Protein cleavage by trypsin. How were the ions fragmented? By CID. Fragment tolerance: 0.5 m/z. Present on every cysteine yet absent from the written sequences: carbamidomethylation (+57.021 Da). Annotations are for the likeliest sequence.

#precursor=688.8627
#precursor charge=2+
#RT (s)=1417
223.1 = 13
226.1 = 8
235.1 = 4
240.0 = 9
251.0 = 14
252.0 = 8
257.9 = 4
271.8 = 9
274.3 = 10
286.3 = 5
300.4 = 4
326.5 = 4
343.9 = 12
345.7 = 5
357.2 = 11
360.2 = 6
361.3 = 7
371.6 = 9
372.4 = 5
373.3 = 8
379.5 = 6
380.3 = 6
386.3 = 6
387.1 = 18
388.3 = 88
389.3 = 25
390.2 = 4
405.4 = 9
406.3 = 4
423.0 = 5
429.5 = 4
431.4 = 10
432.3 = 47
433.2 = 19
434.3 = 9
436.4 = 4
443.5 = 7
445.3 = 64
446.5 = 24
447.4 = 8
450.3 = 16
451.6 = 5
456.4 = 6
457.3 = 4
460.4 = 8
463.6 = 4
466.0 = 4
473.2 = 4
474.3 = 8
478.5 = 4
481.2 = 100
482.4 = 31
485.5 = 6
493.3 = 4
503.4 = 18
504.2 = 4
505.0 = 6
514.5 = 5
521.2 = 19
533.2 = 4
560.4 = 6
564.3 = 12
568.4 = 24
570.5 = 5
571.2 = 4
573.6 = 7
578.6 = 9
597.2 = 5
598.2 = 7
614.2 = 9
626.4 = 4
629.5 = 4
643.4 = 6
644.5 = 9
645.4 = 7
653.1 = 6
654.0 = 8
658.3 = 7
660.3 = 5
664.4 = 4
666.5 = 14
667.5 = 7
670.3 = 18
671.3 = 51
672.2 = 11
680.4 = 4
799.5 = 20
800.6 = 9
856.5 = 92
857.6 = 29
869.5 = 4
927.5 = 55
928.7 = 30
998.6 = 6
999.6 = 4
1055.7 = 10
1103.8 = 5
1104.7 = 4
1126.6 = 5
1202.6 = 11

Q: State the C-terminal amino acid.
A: R, arginine.

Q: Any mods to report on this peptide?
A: No, there is none to report.

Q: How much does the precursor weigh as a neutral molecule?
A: Computed: 1375.711 Da. Method: (m/z − 1.00728) × 2.

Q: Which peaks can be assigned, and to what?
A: {"274.3": "y2 +VR", "373.3": "y3 +V", "474.3": "y4 +T", "799.5": "y7 +DPL", "856.5": "y8 +G", "927.5": "y9 +A", "998.6": "y10 +A", "1055.7": "y11 +G", "1126.6": "y12 +A", "564.3": "y12++", "251.0": "b2 +SY", "450.3": "b5 +AGA", "521.2": "b6 +A", "1202.6": "b13", "456.4": "y4-H2O", "666.5": "y6-H2O", "432.3": "b5-H2O", "503.4": "b6-H2O", "223.1": "a2", "433.2": "b5-H2O M+1", "800.6": "y7 M+1", "857.6": "y8 M+1", "928.7": "y9 M+1", "999.6": "y10 M+1"}

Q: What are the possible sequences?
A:
1) SYAGAAGDPLTVVR, very high, 99%

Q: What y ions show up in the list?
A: y2, y3, y4, y7, y8, y9, y10, y11 and y12.